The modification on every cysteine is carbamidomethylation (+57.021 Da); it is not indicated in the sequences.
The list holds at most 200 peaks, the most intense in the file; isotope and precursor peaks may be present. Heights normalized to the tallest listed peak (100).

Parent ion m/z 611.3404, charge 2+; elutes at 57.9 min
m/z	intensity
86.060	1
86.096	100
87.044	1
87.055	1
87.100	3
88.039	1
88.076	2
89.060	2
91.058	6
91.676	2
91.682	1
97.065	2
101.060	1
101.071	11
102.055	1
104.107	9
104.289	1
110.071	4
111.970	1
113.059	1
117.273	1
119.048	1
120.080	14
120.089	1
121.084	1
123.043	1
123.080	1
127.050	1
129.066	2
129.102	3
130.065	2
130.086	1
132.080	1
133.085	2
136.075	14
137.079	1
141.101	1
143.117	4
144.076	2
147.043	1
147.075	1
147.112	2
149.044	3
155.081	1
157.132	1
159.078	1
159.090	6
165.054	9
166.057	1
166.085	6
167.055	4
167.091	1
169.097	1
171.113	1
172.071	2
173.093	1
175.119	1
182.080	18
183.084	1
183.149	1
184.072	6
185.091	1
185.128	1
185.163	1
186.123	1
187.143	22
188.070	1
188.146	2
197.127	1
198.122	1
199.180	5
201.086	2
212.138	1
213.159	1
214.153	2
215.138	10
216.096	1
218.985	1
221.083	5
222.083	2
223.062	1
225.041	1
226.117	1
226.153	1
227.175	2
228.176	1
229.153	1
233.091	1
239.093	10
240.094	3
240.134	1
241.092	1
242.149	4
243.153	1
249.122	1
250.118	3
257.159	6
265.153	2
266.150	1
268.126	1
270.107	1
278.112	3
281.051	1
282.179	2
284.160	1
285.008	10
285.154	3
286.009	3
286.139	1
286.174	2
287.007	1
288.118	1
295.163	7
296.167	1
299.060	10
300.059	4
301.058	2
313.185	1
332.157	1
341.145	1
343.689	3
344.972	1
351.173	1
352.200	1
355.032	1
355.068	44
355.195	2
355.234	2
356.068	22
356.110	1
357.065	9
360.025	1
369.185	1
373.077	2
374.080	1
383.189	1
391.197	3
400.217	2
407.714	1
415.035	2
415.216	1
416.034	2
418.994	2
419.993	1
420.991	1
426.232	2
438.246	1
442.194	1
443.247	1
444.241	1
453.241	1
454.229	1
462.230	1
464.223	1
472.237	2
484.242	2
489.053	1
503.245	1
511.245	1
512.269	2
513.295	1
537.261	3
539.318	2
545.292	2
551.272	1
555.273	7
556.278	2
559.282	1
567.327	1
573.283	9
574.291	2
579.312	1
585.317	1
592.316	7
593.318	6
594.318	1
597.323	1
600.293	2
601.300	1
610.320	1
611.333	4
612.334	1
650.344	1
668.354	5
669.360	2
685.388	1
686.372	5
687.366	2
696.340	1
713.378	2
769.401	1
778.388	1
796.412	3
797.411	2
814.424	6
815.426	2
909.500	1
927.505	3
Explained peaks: 86.10 = imm(L/I), 87.10 = imm(L/I) 13C, 101.07 = imm(Q), 102.06 = imm(E), 136.08 = imm(Y), 137.08 = imm(Y) 13C, 157.13 = internal-LA-CO, 182.08 = y1, 183.08 = y1 13C, 185.13 = internal-LA, 187.14 = a2, 188.15 = a2 13C, 197.13 = b2-H2O, 199.18 = internal-LL-CO, 201.09 = internal-AE, 214.15 = internal-LQ-CO, 215.14 = b2, 227.18 = internal-LL, 228.18 = internal-LL 13C, 242.15 = internal-LQ, 243.15 = internal-LQ 13C, 270.11 = internal-AES-H2O, 286.17 = b3, 288.12 = internal-AES, 295.16 = y2, 296.17 = y2 13C, 313.19 = internal-ALQ, 355.23 = internal-LQL, 400.22 = internal-SALQ, 415.22 = b4, 484.24 = b5-H2O, 545.29 = a6, 555.27 = b6-H2O, 556.28 = b6-H2O 13C, 573.28 = b6, 574.29 = b6 13C, 611.33 = prec²⁺, 668.35 = b7-H2O, 669.36 = b7-H2O 13C, 686.37 = b7, 796.41 = b8-H2O, 797.41 = b8-H2O 13C, 814.42 = b8, 815.43 = b8 13C, 909.50 = b9-H2O, 927.51 = b9
Interpretation: TLAESALQLLY
Posterior probability: 0.99
Theoretical neutral mass: 1220.6653 Da
Backbone bonds with an ion: 8 of 10
Peptide ends: one end was not made by the enzyme
Residues whose order the peaks leave open: T1-L2, S5-A6

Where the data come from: Conditions of this sample: material: lung. Digestion enzyme: trypsin. The fragments were produced by HCD.